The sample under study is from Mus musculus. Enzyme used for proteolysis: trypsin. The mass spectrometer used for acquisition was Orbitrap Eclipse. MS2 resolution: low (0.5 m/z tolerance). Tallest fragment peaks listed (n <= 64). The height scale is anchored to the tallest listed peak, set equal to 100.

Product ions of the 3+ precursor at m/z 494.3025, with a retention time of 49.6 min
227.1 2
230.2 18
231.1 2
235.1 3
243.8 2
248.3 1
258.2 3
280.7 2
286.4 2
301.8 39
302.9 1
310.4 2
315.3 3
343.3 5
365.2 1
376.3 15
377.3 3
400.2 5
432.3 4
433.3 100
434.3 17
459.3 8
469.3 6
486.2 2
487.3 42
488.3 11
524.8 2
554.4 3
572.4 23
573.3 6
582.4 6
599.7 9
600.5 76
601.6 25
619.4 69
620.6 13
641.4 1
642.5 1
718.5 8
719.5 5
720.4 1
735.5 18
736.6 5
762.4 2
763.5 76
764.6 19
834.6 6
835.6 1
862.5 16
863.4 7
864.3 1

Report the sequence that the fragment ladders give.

Precursor (3+) at m/z 494.3025: neutral mass 1479.886 Da.

y series from the C-terminal end, starting value H2O + H+ (19.018):
y1 376.3: +357.3 = K(+229.16)
y2 433.3: +57.0 = G
y3 619.4: +186.1 = W
y4 718.5: +99.1 = V
Gap from the last y ion to MH+: 762.4 = residues not identified by this step

b series, N-terminal residue first, counted from a proton (1.007):
b1 343.3: +342.3 = L/I with the terminal +229.16
b2 400.2: +56.9 = G
b3 487.3: +87.1 = S
b4 600.5: +113.2 = L/I
b5 763.5: +163.0 = Y
b6 862.5: +99.0 = V
Delta mass, final b ion to full peptide (MH+ minus water): 600.4 = residues not identified by this step

[TMT6plex]-LGSIYVWGK[TMT6plex] is the matched peptide, and its calculated mass is 1479.886 Da. The ladders do not distinguish L from I.

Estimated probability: 0.99
Ion assignments:
376.3: y1 +K[TMT6plex]
433.3: y2 +G
619.4: y3 +W
310.4: y3 2+
718.5: y4 +V
343.3: b1 +[TMT6plex]-L
400.2: b2 +G
487.3: b3 +S
600.5: b4 +I
763.5: b5 +Y
862.5: b6 +V
469.3: b3-H2O
582.4: b4-H2O
315.3: a1
459.3: a3
377.3: y1 isotope
434.3: y2 isotope
488.3: b3 isotope
601.6: b4 isotope
620.6: y3 isotope
719.5: y4 isotope
764.6: b5 isotope
863.4: b6 isotope